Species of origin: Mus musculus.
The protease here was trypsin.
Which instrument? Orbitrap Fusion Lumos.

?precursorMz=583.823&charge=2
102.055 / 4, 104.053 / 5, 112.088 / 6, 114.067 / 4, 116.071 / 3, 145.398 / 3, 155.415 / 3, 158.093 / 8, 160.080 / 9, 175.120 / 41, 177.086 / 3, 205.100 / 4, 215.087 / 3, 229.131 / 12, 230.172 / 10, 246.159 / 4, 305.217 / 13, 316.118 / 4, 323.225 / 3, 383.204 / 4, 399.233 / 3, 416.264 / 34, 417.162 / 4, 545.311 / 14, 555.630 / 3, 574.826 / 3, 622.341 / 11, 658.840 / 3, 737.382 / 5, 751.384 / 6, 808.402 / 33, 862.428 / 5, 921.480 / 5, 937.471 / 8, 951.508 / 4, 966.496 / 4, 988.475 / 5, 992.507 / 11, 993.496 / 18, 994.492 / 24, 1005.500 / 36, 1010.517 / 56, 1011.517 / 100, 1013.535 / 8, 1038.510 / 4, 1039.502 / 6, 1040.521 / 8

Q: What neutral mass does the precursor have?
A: 1165.631 Da, which is the difference m/z − 1.00728 multiplied by 2.

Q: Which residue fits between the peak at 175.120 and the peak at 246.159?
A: gap=71.039; residue=alanine (A); residue mass=71.037

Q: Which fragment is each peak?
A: 175.12 = y1+, 246.16 = y2+, 416.26 = y4+, 545.31 = y5+, 622.34 = b3+, 751.38 = b4+, 808.40 = b5+, 921.48 = b6+, 992.51 = b7+, 158.09 = y1-NH3+, 229.13 = y2-NH3+, 399.23 = y4-NH3+, 574.83 = prec-H2O++, 316.12 = internal EEG, 417.16 = internal TEEG, 102.06 = E immonium, 112.09 = R-NH3 immonium, 305.22 = whole tag

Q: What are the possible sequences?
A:
1. [TMTpro]-STEEGIAR - probable

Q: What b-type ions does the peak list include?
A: b3, b4, b5, b6 and b7.